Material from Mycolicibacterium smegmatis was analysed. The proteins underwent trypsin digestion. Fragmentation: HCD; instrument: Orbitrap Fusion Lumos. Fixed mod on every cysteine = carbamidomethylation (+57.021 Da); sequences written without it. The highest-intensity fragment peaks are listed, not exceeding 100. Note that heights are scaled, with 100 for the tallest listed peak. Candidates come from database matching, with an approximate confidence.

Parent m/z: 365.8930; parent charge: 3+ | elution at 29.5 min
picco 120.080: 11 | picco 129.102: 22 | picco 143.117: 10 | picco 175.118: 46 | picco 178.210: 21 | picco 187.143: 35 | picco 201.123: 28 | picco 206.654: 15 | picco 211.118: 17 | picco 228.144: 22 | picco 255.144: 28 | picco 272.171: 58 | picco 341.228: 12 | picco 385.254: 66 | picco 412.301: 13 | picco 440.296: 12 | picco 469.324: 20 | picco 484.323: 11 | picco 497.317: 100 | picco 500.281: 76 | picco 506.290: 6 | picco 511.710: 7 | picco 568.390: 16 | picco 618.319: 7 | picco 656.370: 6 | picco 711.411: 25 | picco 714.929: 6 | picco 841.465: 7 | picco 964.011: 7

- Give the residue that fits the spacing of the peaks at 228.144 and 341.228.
  For a gap of 113.084, the match is leucine or isoleucine (L/I), with residue mass 113.084.

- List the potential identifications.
  ARLVGVDLPR [0.99]

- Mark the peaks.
  175.118 [y1]; 211.118 [b2-NH3]; 228.144 [b2]; 255.144 [y2-NH3]; 272.171 [y2]; 341.228 [b3]; 385.254 [y3]; 412.301 [a4]; 440.296 [b4]; 469.324 [a5]; 497.317 [b5]; 500.281 [y4]; 656.370 [y6]; 711.411 [b7]

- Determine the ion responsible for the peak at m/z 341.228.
  The peak at m/z 341.228 is the ion b3, which here means the first 3 residues (ARL), charge 1+.

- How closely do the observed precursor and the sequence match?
  Against the calculated m/z of 365.8926, the error is +1.0 ppm.

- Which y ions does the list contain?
  y1, y2, y3, y4 and y6.

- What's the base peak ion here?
  mz=497.317; ion=b5; description=the first 5 residues (ARLVG), charge 1+